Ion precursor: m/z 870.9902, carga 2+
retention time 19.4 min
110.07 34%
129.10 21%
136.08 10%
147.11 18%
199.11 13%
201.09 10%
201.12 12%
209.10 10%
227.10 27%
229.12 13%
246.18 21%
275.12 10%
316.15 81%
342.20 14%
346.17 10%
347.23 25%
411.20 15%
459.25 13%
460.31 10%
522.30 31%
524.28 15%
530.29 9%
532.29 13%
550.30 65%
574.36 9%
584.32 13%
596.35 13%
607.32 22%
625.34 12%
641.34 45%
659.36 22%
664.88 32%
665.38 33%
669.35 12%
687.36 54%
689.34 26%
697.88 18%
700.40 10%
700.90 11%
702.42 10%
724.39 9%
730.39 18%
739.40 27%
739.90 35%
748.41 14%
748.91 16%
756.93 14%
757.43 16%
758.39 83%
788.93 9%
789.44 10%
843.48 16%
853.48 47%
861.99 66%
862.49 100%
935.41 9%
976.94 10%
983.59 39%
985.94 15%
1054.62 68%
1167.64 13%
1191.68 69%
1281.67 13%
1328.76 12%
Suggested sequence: EVLAHHAIPAGANLTVK (prob. 0.99)
Elemental formula: C78H129N23O22
Error: -1.4 ppm
Explained intensity: 79%
Bond coverage: 12 of 16
Protein match: DNA-directed RNA polymerase subunit beta' (rpoC, B2UQY1)
Protein positions: 1084-1100
Species: Akkermansia muciniphila
Precursor neutral mass: 1739.966 Da
Fragment annotation: {"110.07": "Imm-H", "129.10": "y1-H2O", "147.11": "y1", "201.12": "a2", "209.10": "internal AH", "229.12": "b2", "246.18": "y2", "275.12": "internal HH", "342.20": "b3", "347.23": "y3", "411.20": "internal PAGAN", "459.25": "internal LAHH", "460.31": "y4", "522.30": "a5", "524.28": "internal PAGANL", "532.29": "b5-H2O", "550.30": "b5", "574.36": "y5", "584.32": "b12 2+", "596.35": "y12 2+", "641.34": "b13 2+", "659.36": "a6", "664.88": "y13 2+", "665.38": "y13 2+ M+1", "669.35": "b6-H2O", "687.36": "b6", "697.88": "b14 2+", "700.40": "y14 2+", "700.90": "y14 2+ M+1", "702.42": "y7", "739.40": "b15-H2O 2+", "739.90": "b15-NH3 2+", "748.41": "b15 2+", "756.93": "y15 2+", "757.43": "y15 2+ M+1", "758.39": "b7", "788.93": "b16-H2O 2+", "853.48": "b8-H2O", "861.99": "p-H2O 2+", "862.49": "p-NH3 2+", "983.59": "y10", "1054.62": "y11", "1167.64": "b12", "1191.68": "y12", "1281.67": "b13", "1328.76": "y13"}

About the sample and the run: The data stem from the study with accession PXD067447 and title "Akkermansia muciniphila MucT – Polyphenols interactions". Sample species: Akkermansia muciniphila ATCC BAA-835. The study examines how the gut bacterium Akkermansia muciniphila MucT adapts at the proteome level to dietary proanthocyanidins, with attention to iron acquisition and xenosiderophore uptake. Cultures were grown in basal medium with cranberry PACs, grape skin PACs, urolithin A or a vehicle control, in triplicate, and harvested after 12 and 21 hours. Peptides were produced with trypsin as the protease. Instrument: Orbitrap Exploris 480, HCD.